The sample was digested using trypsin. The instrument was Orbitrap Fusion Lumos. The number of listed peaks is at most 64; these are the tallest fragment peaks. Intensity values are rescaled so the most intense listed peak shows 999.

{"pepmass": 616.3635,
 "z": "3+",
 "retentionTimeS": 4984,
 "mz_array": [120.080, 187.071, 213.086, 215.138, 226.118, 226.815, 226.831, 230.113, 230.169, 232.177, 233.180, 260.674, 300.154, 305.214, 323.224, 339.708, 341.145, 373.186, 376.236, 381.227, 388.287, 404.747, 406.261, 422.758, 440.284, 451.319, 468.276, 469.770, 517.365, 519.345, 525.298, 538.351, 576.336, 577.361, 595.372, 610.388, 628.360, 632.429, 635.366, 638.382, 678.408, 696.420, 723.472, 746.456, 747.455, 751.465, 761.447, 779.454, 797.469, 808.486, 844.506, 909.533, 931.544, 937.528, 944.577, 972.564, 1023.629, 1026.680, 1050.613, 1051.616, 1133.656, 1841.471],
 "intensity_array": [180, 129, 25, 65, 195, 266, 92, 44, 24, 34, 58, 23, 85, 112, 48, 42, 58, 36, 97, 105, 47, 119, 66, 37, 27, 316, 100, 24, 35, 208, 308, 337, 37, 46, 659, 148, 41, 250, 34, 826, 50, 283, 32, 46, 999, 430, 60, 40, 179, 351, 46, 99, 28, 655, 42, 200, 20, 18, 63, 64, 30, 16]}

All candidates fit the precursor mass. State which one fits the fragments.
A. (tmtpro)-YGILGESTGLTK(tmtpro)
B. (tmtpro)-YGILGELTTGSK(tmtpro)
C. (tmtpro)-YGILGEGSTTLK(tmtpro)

(tmtpro)-YGILGELTTGSK(tmtpro), choice B. The b and y ions that match come to 7 for A, 12 for B and 7 for C.

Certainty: 99%
Fragment assignments: 638.382 b3, 595.372 y3, 937.528 b6, 751.465 b4, 808.486 b5, 538.351 y2, 451.319 y1, 525.298 b2, 696.420 y4, 797.469 y5, 610.388 a3, 187.071 int. GE, 305.214 intact tag, 468.276 b1, 909.533 a6, 300.154 int. LGE, 215.138 int. LT, 1051.616 b7 iso1, 1050.613 b7, 678.408 y4-H2O, 577.361 y3-H2O, 339.708 y4-H2O^2, 779.454 y5-H2O, 723.472 a4, 1133.656 b8-H2O, 440.284 a1, 260.674 y2-H2O^2